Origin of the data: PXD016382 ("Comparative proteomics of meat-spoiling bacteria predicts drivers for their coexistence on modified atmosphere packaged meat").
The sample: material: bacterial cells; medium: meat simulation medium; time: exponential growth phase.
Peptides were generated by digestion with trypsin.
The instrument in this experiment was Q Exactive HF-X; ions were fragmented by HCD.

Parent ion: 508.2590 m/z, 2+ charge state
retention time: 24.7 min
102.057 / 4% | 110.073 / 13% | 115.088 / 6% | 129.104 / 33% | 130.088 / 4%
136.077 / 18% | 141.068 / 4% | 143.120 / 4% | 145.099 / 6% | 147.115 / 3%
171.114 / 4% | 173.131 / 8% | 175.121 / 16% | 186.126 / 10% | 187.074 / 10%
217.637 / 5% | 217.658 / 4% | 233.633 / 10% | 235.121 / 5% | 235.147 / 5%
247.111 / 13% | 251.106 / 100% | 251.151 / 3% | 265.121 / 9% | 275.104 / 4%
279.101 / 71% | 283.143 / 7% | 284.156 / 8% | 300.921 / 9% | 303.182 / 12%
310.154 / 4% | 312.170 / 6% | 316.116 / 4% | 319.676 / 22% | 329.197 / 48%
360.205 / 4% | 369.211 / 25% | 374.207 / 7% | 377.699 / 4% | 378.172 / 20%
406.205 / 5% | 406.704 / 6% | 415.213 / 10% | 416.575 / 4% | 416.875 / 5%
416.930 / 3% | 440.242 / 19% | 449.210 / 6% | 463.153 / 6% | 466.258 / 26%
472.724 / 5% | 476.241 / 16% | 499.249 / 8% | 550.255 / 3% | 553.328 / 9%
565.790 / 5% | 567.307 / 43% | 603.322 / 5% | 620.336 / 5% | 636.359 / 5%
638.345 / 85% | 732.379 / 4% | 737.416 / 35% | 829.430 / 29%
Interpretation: DYVATHPGR
Est. probability: 99%
Molecular formula: C44H66N14O14 | Calculated monoisotopic mass: 1014.4883 Da | Error: +14.9 ppm | Bond coverage: 6 of 8
Ions assigned: 110.07 (immonium H), 136.08 (immonium Y), 143.12 (int. VA-CO), 171.11 (int. VA), 175.12 (y1+), 233.63 (y4++), 235.12 (int. HP), 251.11 (a2+), 279.10 (b2+), 284.16 (y5++), 310.15 (int. ATH), 312.17 (y3-NH3+), 319.68 (y6++), 329.20 (y3+), 360.21 (y7-H2O++), 369.21 (y7++), 378.17 (b3+), 449.21 (b4+), 466.26 (y4+), 499.25 (precursor-H2O++), 550.26 (b5+), 567.31 (y5+), 620.34 (y6-H2O+), 638.35 (y6+), 737.42 (y7+)